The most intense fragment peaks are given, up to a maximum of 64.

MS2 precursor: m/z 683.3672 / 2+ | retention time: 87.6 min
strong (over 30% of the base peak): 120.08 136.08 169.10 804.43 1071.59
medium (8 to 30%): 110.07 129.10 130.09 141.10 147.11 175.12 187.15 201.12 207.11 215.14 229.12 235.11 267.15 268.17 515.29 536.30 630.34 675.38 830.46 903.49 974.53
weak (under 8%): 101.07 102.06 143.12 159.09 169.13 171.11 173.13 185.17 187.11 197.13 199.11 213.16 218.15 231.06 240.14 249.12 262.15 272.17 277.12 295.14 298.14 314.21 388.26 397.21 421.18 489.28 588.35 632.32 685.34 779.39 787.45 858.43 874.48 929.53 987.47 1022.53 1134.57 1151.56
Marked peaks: 175.12: y1 +R, 262.15: y2 +S, 489.28: y4 +QV, 588.35: y5 +V, 675.38: y6 +S, 804.43: y7 +E, 903.49: y8 +V, 974.53: y9 +A, 1071.59: y10 +P, 536.30: y10 2+, 295.14: b2 +FF, 267.15: a2, 268.17: internal-PAV, 397.21: internal-PAVE, 101.07: immonium Q, 102.06: immonium E, 120.08: immonium F
Leading candidate: FFPAVESVQVSR
Chance of being right: 0.99
Other contenders: none
Modifications: none
Chemical formula: C63H96N16O18
Calculated mass: 1364.7089 Da
Precursor mass error: +8.0 ppm
Bonds covered: 9 of 11
Taxon: Candida albicans
Order not shown by the fragments: Q9-V10

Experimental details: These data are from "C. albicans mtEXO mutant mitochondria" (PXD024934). The specimen is from Candida albicans. Sample conditions: material: isolated mitochondria; extract: FASP trypsin digest. The protein sample was treated with trypsin for digestion. The mass spectrometer used was LTQ Orbitrap Elite, with HCD as the fragmentation method.